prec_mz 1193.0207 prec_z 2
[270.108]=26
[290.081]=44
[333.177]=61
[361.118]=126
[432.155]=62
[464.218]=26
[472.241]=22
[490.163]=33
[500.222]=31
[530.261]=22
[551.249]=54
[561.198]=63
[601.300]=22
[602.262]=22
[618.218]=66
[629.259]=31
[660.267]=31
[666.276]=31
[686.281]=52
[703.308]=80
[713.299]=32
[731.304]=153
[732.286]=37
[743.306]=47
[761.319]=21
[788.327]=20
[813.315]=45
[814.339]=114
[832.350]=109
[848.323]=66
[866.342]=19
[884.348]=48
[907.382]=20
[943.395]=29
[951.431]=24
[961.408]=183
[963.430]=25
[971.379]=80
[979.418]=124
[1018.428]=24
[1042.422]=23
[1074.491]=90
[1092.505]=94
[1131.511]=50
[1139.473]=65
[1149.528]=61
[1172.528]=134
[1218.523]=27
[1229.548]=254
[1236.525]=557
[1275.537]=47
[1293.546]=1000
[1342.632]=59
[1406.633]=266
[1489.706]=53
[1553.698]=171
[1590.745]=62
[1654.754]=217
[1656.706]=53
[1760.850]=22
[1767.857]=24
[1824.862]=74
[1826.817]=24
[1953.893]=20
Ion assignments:
y13	1293.546
y12	1236.525
y14	1406.633
y13-CH4SO	1229.548
y16	1654.754
b9-H2O	961.408
y15	1553.698
b7	731.304
y12-CH4SO	1172.528
b3	361.118
b9	979.418
b8-H2O	814.339
b8	832.350
b10	1092.505
b10-H2O	1074.491
a7	703.308
y9	971.379
y18	1824.862
b6	618.218
y11	1139.473
b5	561.198
y16-CH4SO	1590.745
b4	432.155
b11	1149.528
y3	333.177
y14-CH4SO	1342.632
y5	551.249
y15-CH4SO	1489.706
b11-H2O	1131.511
y8	884.348
y13-H2O	1275.537
y7	813.315
internal C[Carbamidomethyl]E	290.081
internal C[Carbamidomethyl]EAE	490.163
b7-H2O	713.299
y6	666.276
y12-H2O	1218.523
y4	464.218
a9	951.431
y10	1042.422
y18-CH4SO	1760.850
y9-CH4SO	907.382
y19	1953.893
y8-H2O	866.342
Likeliest peptide: AC[Carbamidomethyl]EAEGLTFIGPPASAM[Oxidation]DSMGEK
Reliability: confident
Mods: carbamidomethylation on C2 and oxidation on M17 | Error: -2.8 ppm | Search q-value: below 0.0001 | From protein: Propionyl-CoA carboxylase, alpha subunit (pccA, Q1DDA2) | Residues: 96-118 | Taxon: Myxococcus xanthus | Order taken from the database: A1-E3, G21-K23

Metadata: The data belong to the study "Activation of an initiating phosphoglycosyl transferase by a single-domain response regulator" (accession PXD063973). In terms of species, the sample is from Myxococcus xanthus DK 1622. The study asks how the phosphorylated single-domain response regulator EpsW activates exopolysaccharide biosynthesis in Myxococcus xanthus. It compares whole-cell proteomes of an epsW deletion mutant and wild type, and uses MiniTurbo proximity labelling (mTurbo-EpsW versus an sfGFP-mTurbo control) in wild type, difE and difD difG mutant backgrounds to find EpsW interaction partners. Digestion was done with trypsin. Instrument used: Orbitrap Exploris 480. Fragmentation used: HCD.